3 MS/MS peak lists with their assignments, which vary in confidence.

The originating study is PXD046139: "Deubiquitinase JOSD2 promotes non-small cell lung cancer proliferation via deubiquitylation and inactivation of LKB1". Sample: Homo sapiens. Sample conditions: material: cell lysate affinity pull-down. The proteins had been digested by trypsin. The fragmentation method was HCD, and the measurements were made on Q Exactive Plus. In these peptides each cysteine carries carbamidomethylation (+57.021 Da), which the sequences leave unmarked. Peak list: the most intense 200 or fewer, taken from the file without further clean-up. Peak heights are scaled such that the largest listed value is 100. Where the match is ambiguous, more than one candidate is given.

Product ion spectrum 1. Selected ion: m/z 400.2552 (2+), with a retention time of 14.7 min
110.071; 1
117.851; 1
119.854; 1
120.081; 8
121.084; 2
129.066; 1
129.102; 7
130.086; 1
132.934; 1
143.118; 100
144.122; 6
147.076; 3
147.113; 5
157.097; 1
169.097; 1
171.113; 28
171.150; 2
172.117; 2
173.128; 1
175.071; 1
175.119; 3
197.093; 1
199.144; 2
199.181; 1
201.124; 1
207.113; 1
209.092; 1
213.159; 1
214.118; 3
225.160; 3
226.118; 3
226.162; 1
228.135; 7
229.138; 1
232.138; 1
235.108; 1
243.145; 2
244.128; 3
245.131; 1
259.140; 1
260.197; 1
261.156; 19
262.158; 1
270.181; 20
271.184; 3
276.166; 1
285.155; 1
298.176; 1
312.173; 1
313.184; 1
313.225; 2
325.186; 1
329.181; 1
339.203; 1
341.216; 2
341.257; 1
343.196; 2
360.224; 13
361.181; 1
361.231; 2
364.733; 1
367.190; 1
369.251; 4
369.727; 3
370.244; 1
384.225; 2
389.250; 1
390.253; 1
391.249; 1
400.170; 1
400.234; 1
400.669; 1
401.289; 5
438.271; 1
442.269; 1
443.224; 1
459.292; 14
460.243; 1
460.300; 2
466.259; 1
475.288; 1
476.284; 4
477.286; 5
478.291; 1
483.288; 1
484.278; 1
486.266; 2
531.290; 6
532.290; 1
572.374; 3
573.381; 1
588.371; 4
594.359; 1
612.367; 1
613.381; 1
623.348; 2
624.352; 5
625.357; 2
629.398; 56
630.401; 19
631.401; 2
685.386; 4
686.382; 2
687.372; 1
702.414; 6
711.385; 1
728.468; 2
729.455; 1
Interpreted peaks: 147.113 = y1 +K | 260.197 = y2 +I | 572.374 = y6 | 629.398 = y7 +G | 171.113 = b2 +LG | 228.135 = b3 +G | 285.155 = b4 +G | 384.225 = b5 +V | 129.102 = y1-H2O | 130.086 = y1-NH3 | 341.257 = y3-H2O | 612.367 = y7-NH3 | 143.118 = a2 | 391.249 = parent-H2O 2+ | 157.097 = int. GV | 213.159 = int. VI | 214.118 = int. GGV | 270.181 = int. GVI | 313.184 = int. GVGV | 369.251 = int. VGVI | 144.122 = a2 M+1 | 172.117 = b2 M+1 | 229.138 = b3 M+1 | 271.184 = int. GVI M+1 | 573.381 = y6 M+1 | 630.401 = y7 M+1 | 631.401 = y7 M+2
Rank 1: LGGGVGVIK
Probability: 80%
Other candidates: other (confidence 20%)

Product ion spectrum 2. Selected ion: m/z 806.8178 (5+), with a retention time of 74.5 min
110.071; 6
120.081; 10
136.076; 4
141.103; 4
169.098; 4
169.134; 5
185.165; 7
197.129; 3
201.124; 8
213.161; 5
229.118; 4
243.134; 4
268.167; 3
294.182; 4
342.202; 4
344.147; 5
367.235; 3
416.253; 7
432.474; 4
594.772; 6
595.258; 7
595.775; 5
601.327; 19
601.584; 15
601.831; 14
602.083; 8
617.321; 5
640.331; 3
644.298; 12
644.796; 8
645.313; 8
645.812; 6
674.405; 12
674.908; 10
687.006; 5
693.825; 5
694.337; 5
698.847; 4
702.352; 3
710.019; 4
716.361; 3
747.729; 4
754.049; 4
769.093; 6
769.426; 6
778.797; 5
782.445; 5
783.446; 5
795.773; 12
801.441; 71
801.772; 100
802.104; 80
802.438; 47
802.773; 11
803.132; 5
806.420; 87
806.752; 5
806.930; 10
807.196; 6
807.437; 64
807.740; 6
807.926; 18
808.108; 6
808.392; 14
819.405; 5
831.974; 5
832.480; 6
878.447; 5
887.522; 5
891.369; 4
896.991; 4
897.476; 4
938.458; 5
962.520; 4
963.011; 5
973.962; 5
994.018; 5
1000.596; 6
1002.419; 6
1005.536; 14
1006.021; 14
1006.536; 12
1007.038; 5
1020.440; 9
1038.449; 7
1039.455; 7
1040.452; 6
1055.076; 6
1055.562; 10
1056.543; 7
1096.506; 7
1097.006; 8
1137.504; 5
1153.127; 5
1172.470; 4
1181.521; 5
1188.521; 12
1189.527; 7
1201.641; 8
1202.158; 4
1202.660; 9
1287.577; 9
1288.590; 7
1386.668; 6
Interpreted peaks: 416.253 = y4 | 887.522 = y8 | 1000.596 = y9 +L | 674.405 = y12 2+ +PHI | 782.445 = y14 2+ +SE | 831.974 = y15 2+ +V | 1005.536 = y18 2+ +SME | 1055.076 = y19 2+ +V | 1153.127 = y21 2+ +PV | 769.093 = y21 3+ | 1201.641 = y22 2+ +P | 801.441 = y22 3+ | 1020.440 = b10 | 1188.521 = b12 +PA | 1287.577 = b13 +V | 1386.668 = b14 +V | 1002.419 = b10-H2O | 268.167 = int. PAV | 294.182 = int. PPV | 342.202 = int. VLE | 367.235 = int. PAVV | 110.071 = imm. H | 120.081 = imm. F | 674.908 = y12 2+ M+1 | 769.426 = y21 3+ M+1 | 801.772 = y22 3+ M+1 | 802.104 = y22 3+ M+2 | 802.438 = y22 3+ M+3 | 832.480 = y15 2+ M+1 | 1189.527 = b12 M+1 | 1288.590 = b13 M+1
Rank 1: AFGPSETNESPAVVLEPPVVSMEVSEPHILETLKPATK
Probability: 90%
Monoisotopic mass: 4029.0657 Da
Precursor error: -3.2 ppm
Matched intensity: 44%

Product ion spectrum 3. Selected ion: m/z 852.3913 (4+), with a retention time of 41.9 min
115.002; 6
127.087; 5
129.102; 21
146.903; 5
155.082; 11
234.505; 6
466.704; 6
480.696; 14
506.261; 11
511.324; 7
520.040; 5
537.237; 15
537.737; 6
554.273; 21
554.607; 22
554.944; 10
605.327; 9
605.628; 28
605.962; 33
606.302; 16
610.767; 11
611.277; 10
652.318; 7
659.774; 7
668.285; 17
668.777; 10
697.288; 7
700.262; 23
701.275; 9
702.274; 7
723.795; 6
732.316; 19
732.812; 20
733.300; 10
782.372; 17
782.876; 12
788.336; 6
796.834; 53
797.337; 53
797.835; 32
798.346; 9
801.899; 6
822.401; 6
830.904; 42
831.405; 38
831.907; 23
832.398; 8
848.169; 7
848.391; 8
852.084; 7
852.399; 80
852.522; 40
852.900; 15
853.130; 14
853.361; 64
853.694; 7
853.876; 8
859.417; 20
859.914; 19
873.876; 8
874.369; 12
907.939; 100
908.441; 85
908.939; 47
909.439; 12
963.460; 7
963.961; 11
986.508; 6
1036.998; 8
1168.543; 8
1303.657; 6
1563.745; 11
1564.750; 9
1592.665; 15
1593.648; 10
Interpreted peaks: 506.261 = y5 | 605.327 = y6 +V | 986.508 = y9 +MHL | 652.318 = y12 2+ +TTD | 1563.745 = y14 +PY | 782.372 = y14 2+ | 830.904 = y15 2+ +P | 554.273 = y15 3+ | 859.417 = y16 2+ +G | 907.939 = y17 2+ +P | 605.628 = y17 3+ | 700.262 = b5 | 480.696 = b7 2+ +PY | 537.237 = b8 2+ +L | 610.767 = b9 2+ +F | 668.285 = b10 2+ +D | 732.316 = b12 2+ +GA | 1592.665 = b13 +E | 796.834 = b13 2+ | 873.876 = b15 2+ +PG | 129.102 = y1-H2O | 822.401 = y15-NH3 2+ | 963.460 = y18-H2O 2+ | 963.961 = y18-NH3 2+ | 659.774 = b10-NH3 2+ | 723.795 = b12-NH3 2+ | 788.336 = b13-NH3 2+ | 127.087 = int. PG-CO | 155.082 = int. PG | 537.737 = b8 2+ M+1 | 554.607 = y15 3+ M+1 | 554.944 = y15 3+ M+2 | 605.962 = y17 3+ M+1 | 606.302 = y17 3+ M+2 | 732.812 = b12 2+ M+1 | 782.876 = y14 2+ M+1 | 797.337 = b13 2+ M+1 | 797.835 = b13 2+ M+2 | 831.405 = y15 2+ M+1 | 831.907 = y15 2+ M+2 | 859.914 = y16 2+ M+1 | 908.441 = y17 2+ M+1 | 908.939 = y17 2+ M+2 | 909.439 = y17 2+ M+3 | 1564.750 = y14 M+1
Rank 1: KCCNHPYLFDGAEPGPPYTTDMHLVTNSGK
Probability: 90%
Monoisotopic mass: 3405.5217 Da
Precursor error: +4.2 ppm
Matched intensity: 70%